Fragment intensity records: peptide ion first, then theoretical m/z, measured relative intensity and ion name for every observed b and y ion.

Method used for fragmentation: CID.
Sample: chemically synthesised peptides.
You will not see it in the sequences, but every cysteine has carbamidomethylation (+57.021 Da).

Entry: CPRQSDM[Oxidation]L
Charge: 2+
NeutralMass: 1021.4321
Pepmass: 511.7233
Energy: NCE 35
             m/z    интенсивность        отнесение
         258.091               89               b2
         271.629               14            b4^2+
         279.137             1393               y2
         372.658             1208            b6^2+
         383.182               79            y6^2+
         394.164              559               y3
         414.192             1877               b3
         446.176             9999            b7^2+
         481.196              626               y4
         542.250              749               b4
         609.255              317               y5
         629.282              901               b5
         744.309             3012               b6
         765.356              344               y6
         862.409              164               y7
         891.345              792               b7

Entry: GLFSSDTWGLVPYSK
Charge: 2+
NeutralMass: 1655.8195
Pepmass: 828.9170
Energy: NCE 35
             m/z    интенсивность        отнесение
         234.145              111               y2
         318.181              158               b3
         382.221               96            y7^2+
         397.208              290               y3
         405.213              151               b4
         475.261              120            y8^2+
         492.245              163               b5
         494.261             9999               y4
         583.298              241           y10^2+
         593.329             1907               y5
         607.272              328               b6
         670.330              865           y12^2+
         706.413              580               y6
         708.320              495               b7
         743.864              834           y13^2+
         763.435             1907               y7
         894.399              748               b8
         949.514              619               y8
         951.421              284               b9
        1050.562              407               y9
        1064.505             1384              b10
        1163.573             6371              b11
        1165.589             1359              y10
        1252.621              420              y11
        1260.626               71              b12
        1339.653              398              y12
        1423.689              317              b13
        1486.721               23              y13
        1510.721              254              b14

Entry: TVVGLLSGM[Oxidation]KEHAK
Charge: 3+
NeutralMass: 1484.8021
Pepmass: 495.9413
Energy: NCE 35
             m/z    интенсивность        отнесение
         147.113                5               y1
         178.108                1            y3^2+
         201.123              550               b2
         218.150                4               y2
         300.192               86               b3
         306.677                2            y5^2+
         355.209               13               y3
         357.213               17               b4
         380.195                8            y6^2+
         408.705               43            y7^2+
         452.221               75            y8^2+
         470.297               26               b5
         501.786                1           b10^2+
         508.763               94            y9^2+
         565.305               78           y10^2+
         566.308               46           b11^2+
         583.381               11               b6
         593.816              747           y11^2+
         612.346               37               y5
         634.837              159           b12^2+
         643.350             9999           y12^2+
         670.356               39           b13^2+
         670.413               39               b7
         692.884              100           y13^2+
         727.435                3               b8
         759.382                3               y6
         816.403                2               y7
         874.470                1               b9
         903.435                4               y8
        1016.519                1               y9

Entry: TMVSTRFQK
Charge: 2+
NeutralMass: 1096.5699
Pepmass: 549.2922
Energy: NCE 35
             m/z    интенсивность        отнесение
         233.095             4292               b2
         275.171              239               y2
         332.164             1080               b3
         340.198              140            y5^2+
         383.714              669            y6^2+
         412.210              233            b7^2+
         419.196              642               b4
         422.240              937               y3
         433.248             7060            y7^2+
         476.239              760            b8^2+
         498.768             2680            y8^2+
         578.341             1289               y4
         676.345             1555               b6
         679.389             2003               y5
         766.421             9999               y6
         823.413             1478               b7
         865.489             8940               y7
         951.472             4045               b8
         996.530              119               y8

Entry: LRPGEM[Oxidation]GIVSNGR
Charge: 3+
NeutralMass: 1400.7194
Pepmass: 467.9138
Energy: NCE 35
             m/z    интенсивность        отнесение
         175.119               57               y1
         184.126                8            b3^2+
         217.111               29            y4^2+
         232.140              140               y2
         266.646              871            y5^2+
         270.192             1084               b2
         277.158               18            b5^2+
         323.188              140            y6^2+
         346.183              719               y3
         350.676              826            b6^2+
         351.698              234            y7^2+
         367.245               32               b3
         379.187              504            b7^2+
         424.267              110               b4
         425.216              213            y8^2+
         433.215             3901               y4
         435.729             9999            b8^2+
         485.263             3318            b9^2+
         518.248               69           y10^2+
         528.779              694           b10^2+
         532.284             8046               y5
         553.309              153               b5
         566.774             2817           y11^2+
         585.800              320           b11^2+
         614.311               48           b12^2+
         645.368              227               y6
         700.345              270               b6
         702.389              419               y7
         757.366              528               b7
         849.425                7               y8
         870.450              618               b8
         969.519               20               b9

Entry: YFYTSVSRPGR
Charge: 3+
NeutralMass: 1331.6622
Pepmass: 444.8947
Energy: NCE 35
             m/z    интенсивность        отнесение
         175.119               32               y1
         232.140                6               y2
         243.151               23            y4^2+
         286.667               39            y5^2+
         311.139             1182               b2
         329.193               89               y3
         336.201               73            y6^2+
         379.717              223            y7^2+
         430.241              834            y8^2+
         474.202              105               b3
         502.745              355            b8^2+
         511.773             9999            y9^2+
         551.272                9            b9^2+
         572.326               29               y5
         575.250               19               b4
         579.783                9           b10^2+
         585.307              803           y10^2+
         662.282               12               b5
         671.395               11               y6
         761.350                5               b6
         848.383                2               b7

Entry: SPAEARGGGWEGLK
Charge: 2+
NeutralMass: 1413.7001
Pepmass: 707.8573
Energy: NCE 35
             m/z    интенсивность        отнесение
         256.129              621               b3
         260.197              358               y2
         317.218             4150               y3
         335.169               27            b7^2+
         363.680               39            b8^2+
         385.172             1084               b4
         392.191               76            b9^2+
         402.206              164            y8^2+
         446.261             1015               y4
         456.209              306               b5
         480.257              236            y9^2+
         485.230              528           b10^2+
         515.775             4560           y10^2+
         549.752              928           b11^2+
         578.263             4631           b12^2+
         580.296             1374           y11^2+
         612.310             2583               b6
         615.815             1483           y12^2+
         632.340              739               y5
         634.805             1560           b13^2+
         664.341             2372           y13^2+
         669.331              707               b7
         689.362             3393               y6
         726.353              978               b8
         746.383              613               y7
         783.374              946               b9
         803.405             2800               y8
         959.506              881               y9
         969.454             2863              b10
        1030.543             3037              y10
        1098.496             9999              b11
        1155.518             5185              b12
        1159.585             1256              y11
        1230.623              945              y12
        1268.602             7885              b13
        1327.675               16              y13

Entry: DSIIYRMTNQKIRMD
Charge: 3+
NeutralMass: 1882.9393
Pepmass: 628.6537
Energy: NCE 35
             m/z    интенсивность        отнесение
         203.066              135               b2
         211.097                8            y3^2+
         265.085               36               y2
         267.639                9            y4^2+
         316.150              451               b3
         331.686               95            y5^2+
         374.703               25            b6^2+
         395.716               51            y6^2+
         421.186              412               y3
         429.234              204               b4
         440.223               27            b7^2+
         452.737              104            y7^2+
         490.747               49            b8^2+
         503.261              142            y8^2+
         534.270             1701               y4
         547.769              261            b9^2+
         568.781              131            y9^2+
         592.298              182               b5
         646.832              522           y10^2+
         662.365             1066               y5
         675.845               65           b11^2+
         728.363             4209           y11^2+
         732.387              287           b12^2+
         748.399              190               b6
         784.905             9999           y12^2+
         790.424              370               y6
         810.438              119           b13^2+
         841.447             2291           y13^2+
         875.958               66           b14^2+
         879.439              173               b7
         884.964               62           y14^2+
         904.467              249               y7
         980.487              201               b8
        1005.515               62               y8
        1094.530              206               b9
        1136.555               52               y9
        1222.589              167              b10
        1350.683                8              b11
        1463.767                1              b12

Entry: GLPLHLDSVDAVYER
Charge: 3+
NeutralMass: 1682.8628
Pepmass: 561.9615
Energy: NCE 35
             m/z    интенсивность        отнесение
         171.113              189               b2
         175.119              105               y1
         234.116               19            y3^2+
         268.166               24               b3
         283.650              160            y4^2+
         304.162              359               y2
         316.200               20            b6^2+
         319.169              180            y5^2+
         373.713               35            b7^2+
         376.682              495            y6^2+
         417.229              110            b8^2+
         426.217              215            y7^2+
         467.225             5727               y3
         469.733              158            y8^2+
         518.309               89               b5
         524.277             1826           b10^2+
         527.246               60            y9^2+
         566.293              306               y4
         583.788               53           y10^2+
         609.330             2656           b12^2+
         631.393               63               b6
         637.330              945               y5
         652.318              141           y11^2+
         690.862              499           b13^2+
         708.859               93           y12^2+
         746.420              276               b7
         752.357             2326               y6
         755.383              286           b14^2+
         757.386             9999           y13^2+
         813.928                3           y14^2+
         833.452              199               b8
         851.426               67               y7
         932.520              615               b9
         938.458               54               y8
        1047.547              151              b10
        1053.485               15               y9
        1118.584              222              b11
        1166.569               13              y10
        1217.652               23              b12

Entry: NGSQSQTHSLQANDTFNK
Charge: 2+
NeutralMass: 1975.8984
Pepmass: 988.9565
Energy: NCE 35
             m/z    интенсивность        отнесение
         387.162              530               b4
         408.224             1592               y3
         464.199              138            b9^2+
         474.194              586               b5
         509.272             7411               y4
         569.280              130           y10^2+
         602.253              525               b6
         620.289              461           b12^2+
         624.299             3056               y5
         637.810              590           y11^2+
         677.311              424           b13^2+
         688.334              287           y12^2+
         703.301             1003               b7
         738.342             4489               y6
         752.363              408           y13^2+
         785.348             1299           b15^2+
         795.879             1545           y14^2+
         809.379             7958               y7
         840.359             5175               b8
         858.882              908           b16^2+
         859.908             1288           y15^2+
         903.424             3786           y16^2+
         927.391             3310               b9
         931.935             3532           y17^2+
         937.437             5678               y8
        1040.476             4865              b10
        1050.521             4289               y9
        1137.553             9999              y10
        1168.534             6889              b11
        1239.571             3820              b12
        1274.612             5903              y11
        1353.614             2237              b13
        1375.660             4528              y12
        1468.641             7343              b14
        1503.719              724              y13
        1569.689             1170              b15
        1590.751             2054              y14
        1716.757             1979              b16
        1718.809              560              y15
        1830.800              252              b17

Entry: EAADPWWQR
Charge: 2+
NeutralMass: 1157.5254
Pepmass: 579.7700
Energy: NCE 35
             m/z    интенсивность        отнесение
         175.119              280               y1
         201.087              241               b2
         272.124              208               b3
         303.178             1911               y2
         338.172               48            y4^2+
         386.698             7958            y5^2+
         387.151             7958               b4
         444.212             1864            y6^2+
         479.730              807            y7^2+
         484.204              127               b5
         489.257             3032               y3
         515.249              145            y8^2+
         670.283              253               b6
         675.336              657               y4
         772.389             9999               y5
         856.362              332               b7
         887.416             1225               y6
         958.453              847               y7
         984.421              220               b8
        1029.490               44               y8

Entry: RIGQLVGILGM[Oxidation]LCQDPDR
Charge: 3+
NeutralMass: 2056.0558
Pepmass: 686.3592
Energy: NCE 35
             m/z    интенсивность        отнесение
         228.140               44            b4^2+
         270.192              122               b2
         290.146              138               y2
         315.646              129            y5^2+
         327.214              403               b3
         334.216              102            b6^2+
         362.727              273            b7^2+
         387.199             5454               y3
         395.661              843            y6^2+
         419.269             1166            b8^2+
         452.203              791            y7^2+
         455.272              467               b4
         475.811             2104            b9^2+
         502.226             5068               y4
         504.322             1084           b10^2+
         525.721              891            y8^2+
         554.232             3147            y9^2+
         568.357              989               b5
         577.839             3869           b11^2+
         610.774             2712           y10^2+
         630.284             3100               y5
         634.381             6767           b12^2+
         667.316             5122           y11^2+
         667.425             5122               b6
         695.826              281           y12^2+
         714.397             1575           b13^2+
         724.446             1420               b7
         745.361              355           y13^2+
         778.426             7192           b14^2+
         790.315             6474               y6
         801.903              105           y14^2+
         835.939             9999           b15^2+
         837.531             3952               b8
         865.932               43           y15^2+
         884.466              343           b16^2+
         894.443              198           y16^2+
         903.399             2595               y7
         941.979             2152           b17^2+
         950.615             2683               b9
        1007.636              953              b10
        1050.434             1025               y8
        1107.456             4753               y9
        1154.671              743              b11
        1220.540              972              y10
        1267.755              650              b12
        1333.624               64              y11
        1390.645              300              y12
        1427.786              116              b13
        1602.798                5              y14

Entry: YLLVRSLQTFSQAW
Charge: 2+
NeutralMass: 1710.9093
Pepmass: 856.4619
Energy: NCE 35
             m/z    интенсивность        отнесение
         276.134              440               y2
         277.155              202               b2
         390.239              197               b3
         404.193              243               y3
         423.266               10            b7^2+
         487.295               22            b8^2+
         489.307              176               b4
         491.225             1080               y4
         537.819               97            b9^2+
         611.353              503           b10^2+
         612.312               82           y10^2+
         638.293              760               y5
         645.408             1366               b5
         654.869              363           b11^2+
         661.846               74           y11^2+
         718.898             2330           b12^2+
         732.440              507               b6
         739.341             1861               y6
         754.417             9999           b13^2+
         774.930               73           y13^2+
         845.524             1975               b7
         867.400              292               y7
         973.583             4033               b8
         980.484              135               y8
        1067.516              385               y9
        1074.631             1732               b9
        1221.699             4340              b10
        1223.617              790              y10
        1308.731              946              b11
        1322.685              237              y11
        1435.769              135              y12
        1436.790             1538              b12
        1507.827              255              b13
        1548.853                7              y13

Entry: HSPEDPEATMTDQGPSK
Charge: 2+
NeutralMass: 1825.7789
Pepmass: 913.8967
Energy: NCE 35
             m/z    интенсивность        отнесение
         322.151               45               b3
         331.198              125               y3
         388.219              246               y4
         432.180               12            b8^2+
         432.200               12            y8^2+
         451.194              160               b4
         516.278              914               y5
         518.242               25           y10^2+
         548.224             2435           b10^2+
         566.221             3276               b5
         631.290              231           y12^2+
         631.305              231               y6
         656.262                7           b12^2+
         663.273               14               b6
         688.804               59           y13^2+
         720.291               32           b13^2+
         732.352              305               y7
         753.325               90           y14^2+
         792.316              415               b7
         797.328               35           b15^2+
         801.851             1874           y15^2+
         840.844               42           b16^2+
         845.367             1354           y16^2+
         863.353              710               b8
         863.393              710               y8
         964.401              856               b9
         964.440              856               y9
        1035.478              614              y10
        1095.441              164              b10
        1164.520               83              y11
        1196.489              105              b11
        1261.573             9999              y12
        1311.516             1659              b12
        1376.600              465              y13
        1439.574              283              b13
        1496.596              131              b14
        1505.642              143              y14
        1602.695             3315              y15
        1680.681               59              b16
        1689.727              201              y16